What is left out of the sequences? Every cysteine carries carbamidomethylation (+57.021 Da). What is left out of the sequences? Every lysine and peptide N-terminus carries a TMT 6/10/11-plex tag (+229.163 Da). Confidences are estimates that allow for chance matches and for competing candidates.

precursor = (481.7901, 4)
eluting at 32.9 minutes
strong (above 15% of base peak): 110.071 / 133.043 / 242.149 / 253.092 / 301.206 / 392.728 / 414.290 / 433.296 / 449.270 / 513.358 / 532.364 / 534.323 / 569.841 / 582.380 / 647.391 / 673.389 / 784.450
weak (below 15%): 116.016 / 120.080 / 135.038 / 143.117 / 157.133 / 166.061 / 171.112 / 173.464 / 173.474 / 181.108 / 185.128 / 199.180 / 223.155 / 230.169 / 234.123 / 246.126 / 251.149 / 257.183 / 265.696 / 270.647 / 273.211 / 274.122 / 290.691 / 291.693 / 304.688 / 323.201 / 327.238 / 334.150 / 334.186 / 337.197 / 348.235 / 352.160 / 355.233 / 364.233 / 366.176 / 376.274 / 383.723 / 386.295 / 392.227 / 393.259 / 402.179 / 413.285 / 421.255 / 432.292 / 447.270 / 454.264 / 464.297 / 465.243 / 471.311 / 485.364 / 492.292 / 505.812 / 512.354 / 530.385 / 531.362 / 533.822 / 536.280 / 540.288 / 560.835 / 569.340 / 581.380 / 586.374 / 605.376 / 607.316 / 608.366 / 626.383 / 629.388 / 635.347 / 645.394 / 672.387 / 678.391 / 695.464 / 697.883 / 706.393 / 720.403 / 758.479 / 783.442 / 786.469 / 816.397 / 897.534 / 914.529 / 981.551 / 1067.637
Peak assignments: y1 376.27; y2 433.30; y3 532.36; y4 647.39; y5 784.45; y5²⁺ 392.73; y6 897.53; y6²⁺ 449.27; y7²⁺ 505.81; y8 1067.64; y8²⁺ 534.32; y9²⁺ 569.84; y10²⁺ 626.38; y11²⁺ 706.39; b1 301.21; b2 414.29; b3 513.36; b4 673.39; b5 786.47; b7 914.53; y5-H2O²⁺ 383.72; y9-H2O²⁺ 560.84; y11-NH3²⁺ 697.88; a1 273.21; a2 386.30; a3 485.36; a4 645.39; a5 758.48; GI-CO internal 143.12; IA-CO internal 157.13; GI internal 171.11; IA internal 185.13; IH-CO internal 223.16; IAG internal 242.15; CI-CO internal 246.13; IH internal 251.15; HD internal 253.09; CI internal 274.12; HDV internal 352.16; IAGI internal 355.23; IIH internal 364.23; IHD internal 366.18; CIAG internal 402.18; GIIH internal 421.26; IHDV internal 465.24; imm. H 110.07; imm. C(cam) 133.04; cleaved tag 230.17
Best hit: ALVCIAGIIHDVGK (prob. 0.99)
Calculated monoisotopic mass: 1923.1381 Da | Mass error: -3.5 ppm | Bonds covered: 13 of 13 | Protein match: Acyl-CoA desaturase (CTHT_0029500, G0S862) | Protein's organism: Chaetomium thermophilum

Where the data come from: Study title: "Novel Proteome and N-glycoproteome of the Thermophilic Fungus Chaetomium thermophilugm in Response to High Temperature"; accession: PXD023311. The sample was taken from Thermochaetoides thermophila. The sample: strain: CGMCC 3.17990; material: mycelium; medium: CCM medium; time: 3 days growth; temperature: 30, 50 and 55 °C mixed in one TMT set; fraction: 7. Digestion enzyme: trypsin. Instrument: Q Exactive Plus, HCD.